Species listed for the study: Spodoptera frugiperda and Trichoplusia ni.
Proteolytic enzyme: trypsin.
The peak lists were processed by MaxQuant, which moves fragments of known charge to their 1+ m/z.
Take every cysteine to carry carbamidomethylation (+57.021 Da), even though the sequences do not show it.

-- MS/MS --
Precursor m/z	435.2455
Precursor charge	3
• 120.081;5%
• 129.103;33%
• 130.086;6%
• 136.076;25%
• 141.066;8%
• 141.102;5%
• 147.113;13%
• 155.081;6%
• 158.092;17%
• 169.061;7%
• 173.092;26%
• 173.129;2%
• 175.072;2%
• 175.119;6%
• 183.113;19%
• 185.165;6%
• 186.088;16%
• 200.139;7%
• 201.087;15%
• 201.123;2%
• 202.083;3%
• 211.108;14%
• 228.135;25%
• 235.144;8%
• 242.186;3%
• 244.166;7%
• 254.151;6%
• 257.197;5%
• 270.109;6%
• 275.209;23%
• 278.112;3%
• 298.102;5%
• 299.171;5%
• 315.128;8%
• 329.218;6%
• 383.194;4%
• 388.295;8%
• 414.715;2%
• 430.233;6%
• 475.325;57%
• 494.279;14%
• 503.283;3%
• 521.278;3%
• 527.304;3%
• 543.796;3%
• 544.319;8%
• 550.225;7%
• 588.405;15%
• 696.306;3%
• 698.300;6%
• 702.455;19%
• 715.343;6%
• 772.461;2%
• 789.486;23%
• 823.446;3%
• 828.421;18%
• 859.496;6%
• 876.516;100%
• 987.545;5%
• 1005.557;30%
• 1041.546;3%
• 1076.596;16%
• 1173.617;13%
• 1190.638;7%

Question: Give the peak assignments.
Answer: 147.113 is y1; 275.209 is y2; 388.295 is y3; 475.325 is y4; 588.405 is y5; 702.455 is y6; 789.486 is y7; 876.516 is y8; 1005.557 is y9; 503.283 is y9(2+); 1076.596 is y10; 1190.638 is y11; 228.135 is b2; 299.171 is b3; 129.103 is y1-18; 130.086 is y1-17; 257.197 is y2-18; 772.461 is y7-17; 859.496 is y8-17; 987.545 is y9-18; 494.279 is y9-18(2+); 1173.617 is y11-17; 211.108 is b2-17; 200.139 is a2; 158.092 is int. NA-28; 173.092 is int. AE-28; 173.129 is int. IS-28; 175.072 is int. SS; 183.113 is int. IS-18; 186.088 is int. NA; 201.087 is int. AE; 201.123 is int. IS; 202.083 is int. SN; 242.186 is int. LK; 315.128 is int. NAE; 329.218 is int. SLK

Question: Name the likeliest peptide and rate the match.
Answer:
1) LNAESSNISLKK - 99%

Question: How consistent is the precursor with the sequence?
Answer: The error is +0.3 ppm relative to the theoretical m/z of 435.2454.